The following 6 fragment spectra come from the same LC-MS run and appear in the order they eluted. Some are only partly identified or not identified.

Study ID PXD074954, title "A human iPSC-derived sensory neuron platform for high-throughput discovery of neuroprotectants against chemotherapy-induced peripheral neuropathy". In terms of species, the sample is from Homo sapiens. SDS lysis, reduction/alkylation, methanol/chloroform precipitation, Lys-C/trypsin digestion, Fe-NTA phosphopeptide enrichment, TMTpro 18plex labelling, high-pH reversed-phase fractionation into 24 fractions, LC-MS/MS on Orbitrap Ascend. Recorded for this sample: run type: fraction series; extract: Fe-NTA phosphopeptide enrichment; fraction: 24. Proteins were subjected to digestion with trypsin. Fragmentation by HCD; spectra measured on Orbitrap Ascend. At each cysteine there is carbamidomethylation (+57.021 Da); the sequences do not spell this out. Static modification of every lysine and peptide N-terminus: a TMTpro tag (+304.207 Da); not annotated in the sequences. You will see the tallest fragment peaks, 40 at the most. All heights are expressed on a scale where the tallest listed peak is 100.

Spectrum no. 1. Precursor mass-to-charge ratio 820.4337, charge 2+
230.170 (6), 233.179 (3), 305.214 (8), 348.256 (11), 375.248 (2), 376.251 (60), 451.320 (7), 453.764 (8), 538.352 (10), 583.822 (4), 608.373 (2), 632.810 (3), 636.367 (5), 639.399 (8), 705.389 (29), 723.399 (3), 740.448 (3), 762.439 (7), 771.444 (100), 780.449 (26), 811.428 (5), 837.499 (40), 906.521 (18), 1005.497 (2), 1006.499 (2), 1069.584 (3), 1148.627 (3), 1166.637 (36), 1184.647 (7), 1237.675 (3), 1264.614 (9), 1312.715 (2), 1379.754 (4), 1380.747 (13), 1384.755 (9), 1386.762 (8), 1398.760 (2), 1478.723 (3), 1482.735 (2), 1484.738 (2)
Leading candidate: APYS(ph)PTTSK
Confidence: 0.99
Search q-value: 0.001; Source protein: Deubiquitinating protein VCPIP1 (VCPIP1, Q96JH7)
Ion assignments: 451.320 (y1); 538.352 (y2); 639.399 (y3); 740.448 (y4); 837.499 (y5); 1264.614 (y8); 632.810 (y8 2+); 376.251 (b1); 636.367 (b3); 906.521 (y6-H3PO4); 453.764 (y6-H3PO4 2+); 1069.584 (y7-H3PO4); 1166.637 (y8-H3PO4); 583.822 (y8-H3PO4 2+); 705.389 (b4-H3PO4); 348.256 (a1); 608.373 (a3); 771.444 (p-H3PO4 2+); 811.428 (p-H2O 2+); 305.214 (whole tag)

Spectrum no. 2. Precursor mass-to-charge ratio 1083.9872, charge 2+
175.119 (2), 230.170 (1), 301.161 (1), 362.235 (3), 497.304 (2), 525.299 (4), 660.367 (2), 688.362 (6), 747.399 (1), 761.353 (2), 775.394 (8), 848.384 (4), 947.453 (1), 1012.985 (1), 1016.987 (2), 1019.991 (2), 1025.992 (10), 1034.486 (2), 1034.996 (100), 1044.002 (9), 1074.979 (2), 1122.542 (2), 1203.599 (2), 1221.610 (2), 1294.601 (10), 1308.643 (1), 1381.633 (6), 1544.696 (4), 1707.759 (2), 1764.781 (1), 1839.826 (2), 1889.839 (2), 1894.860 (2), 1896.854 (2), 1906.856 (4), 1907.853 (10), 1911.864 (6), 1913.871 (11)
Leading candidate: GYYSPYSVSGSGSTAGS(ph)R
Confidence: 0.70
Other possibilities: GYYSPYSVSGS(ph)GSTAGSR (confidence 0.10); GYYSPYSVSGSGS(ph)TAGSR (confidence 0.10); GYYSPYSVSGSGST(ph)AGSR (confidence 0.05)
Source protein: Plectin (PLEC, Q15149)
Ion assignments (best match): 175.119 (y1); 362.235 (b1); 525.299 (b2); 688.362 (b3); 775.394 (b4); 1122.542 (b7); 1221.610 (b8); 1308.643 (b9); 301.161 (y3-H3PO4); 761.353 (y9-H3PO4); 848.384 (y10-H3PO4); 947.453 (y11-H3PO4); 1034.486 (y12-H3PO4); 1294.601 (y14-H3PO4); 1381.633 (y15-H3PO4); 1544.696 (y16-H3PO4); 1707.759 (y17-H3PO4); 1203.599 (b8-H2O); 1894.860 (b17-H3PO4); 497.304 (a2); 660.367 (a3); 747.399 (a4); 1034.996 (p-H3PO4 2+); 1074.979 (p-H2O 2+)

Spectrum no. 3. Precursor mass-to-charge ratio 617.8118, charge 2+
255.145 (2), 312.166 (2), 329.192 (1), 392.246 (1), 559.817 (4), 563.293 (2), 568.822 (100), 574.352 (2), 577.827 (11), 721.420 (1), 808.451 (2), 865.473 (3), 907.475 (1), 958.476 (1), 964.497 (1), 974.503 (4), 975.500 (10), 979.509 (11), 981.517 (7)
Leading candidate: SLS(ph)FSGPR
Confidence: 0.95
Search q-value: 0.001; Source protein: NHS-like protein 1 (NHSL1, Q5SYE7)
Ion assignments: 329.192 (y3); 563.293 (y5); 392.246 (b1); 255.145 (y2-NH3); 312.166 (y3-NH3); 574.352 (b3-H3PO4); 721.420 (b4-H3PO4); 808.451 (b5-H3PO4); 865.473 (b6-H3PO4); 568.822 (p-H3PO4 2+)

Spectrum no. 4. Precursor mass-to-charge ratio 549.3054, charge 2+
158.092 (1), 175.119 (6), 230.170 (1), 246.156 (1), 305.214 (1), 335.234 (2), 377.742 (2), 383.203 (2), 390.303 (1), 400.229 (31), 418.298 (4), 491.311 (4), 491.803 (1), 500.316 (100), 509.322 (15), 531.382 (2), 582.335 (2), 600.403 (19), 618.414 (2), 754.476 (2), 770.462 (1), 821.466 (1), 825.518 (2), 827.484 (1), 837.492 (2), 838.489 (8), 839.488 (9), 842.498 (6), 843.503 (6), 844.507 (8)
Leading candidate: LLS(ph)PGAR
Confidence: 0.99
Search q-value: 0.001; Source protein: Catechol O-methyltransferase (COMT, P21964)
Ion assignments: 175.119 (y1); 246.156 (y2); 400.229 (y4); 418.298 (b1); 531.382 (b2); 158.092 (y1-NH3); 383.203 (y4-NH3); 582.335 (y6-H3PO4); 600.403 (b3-H3PO4); 754.476 (b5-H3PO4); 825.518 (b6-H3PO4); 390.303 (a1); 500.316 (p-H3PO4 2+); 305.214 (whole tag)

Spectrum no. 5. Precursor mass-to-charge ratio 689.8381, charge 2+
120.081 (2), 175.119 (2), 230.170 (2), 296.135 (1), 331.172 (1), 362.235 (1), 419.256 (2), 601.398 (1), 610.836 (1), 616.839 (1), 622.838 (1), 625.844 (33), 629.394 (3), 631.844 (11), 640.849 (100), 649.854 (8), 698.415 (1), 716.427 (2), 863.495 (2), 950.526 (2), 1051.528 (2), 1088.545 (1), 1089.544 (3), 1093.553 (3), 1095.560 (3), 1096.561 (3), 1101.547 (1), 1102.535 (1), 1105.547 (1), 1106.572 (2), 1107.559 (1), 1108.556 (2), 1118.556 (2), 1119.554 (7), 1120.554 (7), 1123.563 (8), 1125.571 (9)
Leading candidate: GGPISFSS(ph)SR
Confidence: 0.50
Other possibilities: GGPISFSSS(ph)R (confidence 0.45)
Source protein: Myosin-10 (MYH10, P35580)
Ion assignments (best match): 175.119 (y1); 362.235 (b1); 419.256 (b2); 629.394 (b4); 716.427 (b5); 863.495 (b6); 950.526 (b7); 331.172 (y3-H3PO4); 698.415 (b5-H2O); 1106.572 (b9-H3PO4); 601.398 (a4); 640.849 (p-H3PO4 2+); 120.081 (immonium F)

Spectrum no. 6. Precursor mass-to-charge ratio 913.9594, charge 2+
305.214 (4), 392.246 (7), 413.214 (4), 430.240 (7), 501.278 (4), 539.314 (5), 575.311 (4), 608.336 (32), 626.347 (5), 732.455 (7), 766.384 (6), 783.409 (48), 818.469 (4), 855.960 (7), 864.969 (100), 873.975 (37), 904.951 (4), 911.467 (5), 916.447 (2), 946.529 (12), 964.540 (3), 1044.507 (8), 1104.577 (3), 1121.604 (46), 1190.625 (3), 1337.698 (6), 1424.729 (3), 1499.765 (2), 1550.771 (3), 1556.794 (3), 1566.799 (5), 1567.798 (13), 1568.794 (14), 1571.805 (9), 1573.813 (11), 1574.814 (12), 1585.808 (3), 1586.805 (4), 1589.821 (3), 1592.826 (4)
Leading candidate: SFS(ph)PLQPGQAPTGR
Confidence: 0.99
Source protein: Autophagy-related protein 9A (ATG9A, Q7Z3C6)
Ion assignments: 430.240 (y4); 501.278 (y5); 783.409 (y8); 911.467 (y9); 1121.604 (y11); 392.246 (b1); 539.314 (b2); 916.447 (b5); 1044.507 (b6); 413.214 (y4-NH3); 766.384 (y8-NH3); 1104.577 (y11-NH3); 1190.625 (y12-H3PO4); 1337.698 (y13-H3PO4); 608.336 (b3-H3PO4); 818.469 (b5-H3PO4); 946.529 (b6-H3PO4); 864.969 (p-H3PO4 2+); 904.951 (p-H2O 2+); 305.214 (whole tag)